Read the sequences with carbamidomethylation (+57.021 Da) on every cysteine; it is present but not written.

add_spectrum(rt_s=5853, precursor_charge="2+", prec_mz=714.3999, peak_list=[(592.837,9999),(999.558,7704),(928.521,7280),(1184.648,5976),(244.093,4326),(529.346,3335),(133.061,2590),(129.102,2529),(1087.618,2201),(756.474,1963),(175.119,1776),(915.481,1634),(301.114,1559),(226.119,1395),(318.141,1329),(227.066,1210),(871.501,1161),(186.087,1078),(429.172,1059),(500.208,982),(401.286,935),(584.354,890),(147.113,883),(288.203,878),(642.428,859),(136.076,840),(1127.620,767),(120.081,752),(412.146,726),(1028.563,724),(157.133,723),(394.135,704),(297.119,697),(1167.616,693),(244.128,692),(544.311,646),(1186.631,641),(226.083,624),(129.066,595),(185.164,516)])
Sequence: DKPPADLINAFVK (probable, 90%)
Calculated monoisotopic mass: 1426.7820 Da; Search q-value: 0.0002; Protein match: Nucleotidyltransferase (RL2183, Q1MH91); Organism: Rhizobium johnstonii; Precursor neutral mass: 1426.785 Da
Fragment matches:
120.08	immonium F
129.10	y1-18
147.11	y1
226.12	b2-18
244.13	b2
544.31	y10^2+
592.84	y11^2+
1087.62	y10

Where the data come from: Digestion was done with trypsin. MS2 spectra: HCD, acquired on Orbitrap Exploris 480.